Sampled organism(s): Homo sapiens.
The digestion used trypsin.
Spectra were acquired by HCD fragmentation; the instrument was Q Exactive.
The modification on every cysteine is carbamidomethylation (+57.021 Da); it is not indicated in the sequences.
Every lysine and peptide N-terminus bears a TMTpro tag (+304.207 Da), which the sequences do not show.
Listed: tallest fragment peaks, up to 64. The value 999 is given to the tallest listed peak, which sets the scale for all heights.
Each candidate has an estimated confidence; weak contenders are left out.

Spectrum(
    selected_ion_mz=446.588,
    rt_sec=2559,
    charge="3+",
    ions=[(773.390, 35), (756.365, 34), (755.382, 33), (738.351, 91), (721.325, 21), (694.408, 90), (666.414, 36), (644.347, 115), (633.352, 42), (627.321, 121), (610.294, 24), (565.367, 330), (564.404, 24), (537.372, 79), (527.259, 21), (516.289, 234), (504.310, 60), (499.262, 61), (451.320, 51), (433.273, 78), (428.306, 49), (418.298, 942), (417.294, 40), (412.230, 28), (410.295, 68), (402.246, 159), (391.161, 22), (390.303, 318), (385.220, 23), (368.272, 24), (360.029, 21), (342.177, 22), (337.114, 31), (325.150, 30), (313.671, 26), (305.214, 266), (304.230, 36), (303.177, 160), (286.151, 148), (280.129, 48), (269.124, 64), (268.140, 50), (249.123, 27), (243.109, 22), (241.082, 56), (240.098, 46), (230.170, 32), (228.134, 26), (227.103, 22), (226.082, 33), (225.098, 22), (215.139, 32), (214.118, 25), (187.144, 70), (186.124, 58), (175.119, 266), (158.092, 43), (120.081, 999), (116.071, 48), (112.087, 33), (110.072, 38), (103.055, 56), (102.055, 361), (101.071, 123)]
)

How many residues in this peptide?
It has 8 residues.

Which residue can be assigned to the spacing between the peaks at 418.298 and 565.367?
The spacing of 147.069 matches phenylalanine (F), whose residue mass is 147.068.

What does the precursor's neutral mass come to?
Neutral mass = 3 × (m/z − 1.00728) = 1336.742 Da.

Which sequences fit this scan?
LFEQNVQR
Confidence: 99%

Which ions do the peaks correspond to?
y1+ (175.12) | y2+ (303.18) | y3+ (402.25) | y4+ (516.29) | y5+ (644.35) | y6+ (773.39) | b1+ (418.30) | b2+ (565.37) | b3+ (694.41) | y1-NH3+ (158.09) | y2-NH3+ (286.15) | y3-NH3+ (385.22) | y4-NH3+ (499.26) | y5-NH3+ (627.32) | y6-H2O+ (755.38) | y6-NH3+ (756.37) | a1+ (390.30) | a2+ (537.37) | a3+ (666.41) | internal-NV-CO (186.12) | internal-NV (214.12) | internal-VQ (228.13) | internal-QN (243.11) | internal-QNV (342.18) | immonium Q (101.07) | immonium E (102.06) | immonium R-NH3 (112.09) | immonium F (120.08) | cleaved tag (305.21)